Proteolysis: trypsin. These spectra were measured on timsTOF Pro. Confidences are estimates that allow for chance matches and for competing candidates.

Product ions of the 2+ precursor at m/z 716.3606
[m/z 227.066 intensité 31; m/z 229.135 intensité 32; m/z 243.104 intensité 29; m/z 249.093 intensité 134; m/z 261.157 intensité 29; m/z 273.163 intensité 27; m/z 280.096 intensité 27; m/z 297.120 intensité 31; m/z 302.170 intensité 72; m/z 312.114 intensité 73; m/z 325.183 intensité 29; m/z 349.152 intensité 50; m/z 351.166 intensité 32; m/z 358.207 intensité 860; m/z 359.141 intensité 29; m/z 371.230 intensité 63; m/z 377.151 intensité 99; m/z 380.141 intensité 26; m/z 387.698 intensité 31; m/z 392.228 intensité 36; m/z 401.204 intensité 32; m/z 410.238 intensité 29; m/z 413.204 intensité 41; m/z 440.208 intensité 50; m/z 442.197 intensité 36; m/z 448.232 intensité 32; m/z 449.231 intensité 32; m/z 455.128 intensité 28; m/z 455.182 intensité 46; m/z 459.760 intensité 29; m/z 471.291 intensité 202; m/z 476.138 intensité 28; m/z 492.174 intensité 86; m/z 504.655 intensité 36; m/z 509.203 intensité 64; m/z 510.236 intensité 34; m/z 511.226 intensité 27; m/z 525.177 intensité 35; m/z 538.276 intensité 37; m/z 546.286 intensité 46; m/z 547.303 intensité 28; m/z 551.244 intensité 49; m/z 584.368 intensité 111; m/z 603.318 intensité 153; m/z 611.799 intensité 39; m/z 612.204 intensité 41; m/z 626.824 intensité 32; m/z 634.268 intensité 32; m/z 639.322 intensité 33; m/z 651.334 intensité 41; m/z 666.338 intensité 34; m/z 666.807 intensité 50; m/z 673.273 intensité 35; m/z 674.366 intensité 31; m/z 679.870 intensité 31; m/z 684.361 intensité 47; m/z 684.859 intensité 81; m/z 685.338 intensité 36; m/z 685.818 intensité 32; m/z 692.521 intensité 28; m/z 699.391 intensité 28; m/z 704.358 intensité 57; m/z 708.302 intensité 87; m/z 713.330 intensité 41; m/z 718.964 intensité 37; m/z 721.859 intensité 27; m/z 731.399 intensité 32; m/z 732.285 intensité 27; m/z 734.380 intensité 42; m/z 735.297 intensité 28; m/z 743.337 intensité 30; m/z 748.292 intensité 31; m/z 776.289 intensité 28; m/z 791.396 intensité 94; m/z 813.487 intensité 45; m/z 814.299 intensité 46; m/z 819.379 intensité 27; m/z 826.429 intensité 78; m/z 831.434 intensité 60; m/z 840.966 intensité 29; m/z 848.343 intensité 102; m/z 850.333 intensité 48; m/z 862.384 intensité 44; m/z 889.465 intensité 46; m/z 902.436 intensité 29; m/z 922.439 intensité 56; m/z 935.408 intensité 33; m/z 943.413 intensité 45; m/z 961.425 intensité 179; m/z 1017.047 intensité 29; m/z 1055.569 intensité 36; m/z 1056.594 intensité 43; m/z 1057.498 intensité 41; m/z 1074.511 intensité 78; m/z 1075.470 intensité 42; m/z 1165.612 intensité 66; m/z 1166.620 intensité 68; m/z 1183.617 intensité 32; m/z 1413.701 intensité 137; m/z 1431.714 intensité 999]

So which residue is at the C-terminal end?
K, that is, lysine.

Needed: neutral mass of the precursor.
It comes to 1430.707 Da, via (m/z − 1.00728) × 2.

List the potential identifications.
TM[+15.9949]QDQLDLIPNK (secure)

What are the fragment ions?
249.093 b(2); 261.157 y(2); 349.152 a(3); 358.207 y(3); 359.141 b(3)-H2O; 377.151 b(3); 471.291 y(4); 492.174 b(4); 584.368 y(5); 684.361 precursor-CH4SO++; 848.343 b(7); 943.413 b(8)-H2O; 961.425 b(8); 1055.569 y(9); 1074.511 b(9); 1165.612 y(10)-H2O; 1166.620 y(10)-H2O 13C; 1183.617 y(10); 1431.714 precursor

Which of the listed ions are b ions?
b2, b3, b4, b7, b8 and b9.

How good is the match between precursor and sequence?
Expected m/z 716.3610; deviation -0.6 ppm.

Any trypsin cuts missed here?
None present.

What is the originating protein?
DNA topoisomerase 1 (TOP1, P04786), residues 524 to 535.